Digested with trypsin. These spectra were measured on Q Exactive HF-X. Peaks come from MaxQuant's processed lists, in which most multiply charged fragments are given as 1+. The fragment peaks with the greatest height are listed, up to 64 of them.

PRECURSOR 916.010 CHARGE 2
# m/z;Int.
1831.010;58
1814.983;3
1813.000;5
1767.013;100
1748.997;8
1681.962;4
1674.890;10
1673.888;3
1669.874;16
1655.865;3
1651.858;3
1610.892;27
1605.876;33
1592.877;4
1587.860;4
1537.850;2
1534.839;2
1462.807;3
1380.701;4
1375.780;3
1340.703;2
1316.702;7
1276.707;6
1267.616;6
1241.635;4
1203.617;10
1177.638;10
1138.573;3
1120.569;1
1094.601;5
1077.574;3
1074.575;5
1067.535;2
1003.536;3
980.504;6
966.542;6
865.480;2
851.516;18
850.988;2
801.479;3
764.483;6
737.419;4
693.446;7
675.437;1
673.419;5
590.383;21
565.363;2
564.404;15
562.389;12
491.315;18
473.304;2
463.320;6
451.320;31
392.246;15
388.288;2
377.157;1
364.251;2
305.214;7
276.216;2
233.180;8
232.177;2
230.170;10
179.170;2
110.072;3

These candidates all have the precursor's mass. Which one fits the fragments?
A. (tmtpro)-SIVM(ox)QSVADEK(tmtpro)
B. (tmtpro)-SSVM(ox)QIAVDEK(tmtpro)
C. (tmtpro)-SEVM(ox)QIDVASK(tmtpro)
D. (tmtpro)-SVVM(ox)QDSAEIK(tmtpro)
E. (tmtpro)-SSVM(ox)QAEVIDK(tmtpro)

(tmtpro)-SVVM(ox)QDSAEIK(tmtpro) (D).

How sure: 0.99
Fragment matches:
* 305.214 = intact tag
* 364.251 = a1
* 392.246 = b1
* 451.320 = y1
* 463.320 = a2
* 473.304 = b2-18
* 491.315 = b2
* 562.389 = a3
* 564.404 = y2
* 590.383 = b3
* 673.419 = b4-64
* 675.437 = y3-18
* 693.446 = y3
* 737.419 = b4
* 764.483 = y4
* 801.479 = b5-64
* 851.516 = y5
* 865.480 = b5
* 966.542 = y6
* 980.504 = b6
* 1003.536 = b7-64
* 1067.535 = b7
* 1074.575 = b8-64
* 1077.574 = y7-17
* 1094.601 = y7
* 1120.569 = b8-18
* 1138.573 = b8
* 1177.638 = y8-64
* 1203.617 = b9-64
* 1241.635 = y8
* 1267.616 = b9
* 1276.707 = y9-64
* 1316.702 = b10-64
* 1340.703 = y9
* 1375.780 = y10-64
* 1380.701 = b10
* 1831.010 = precursor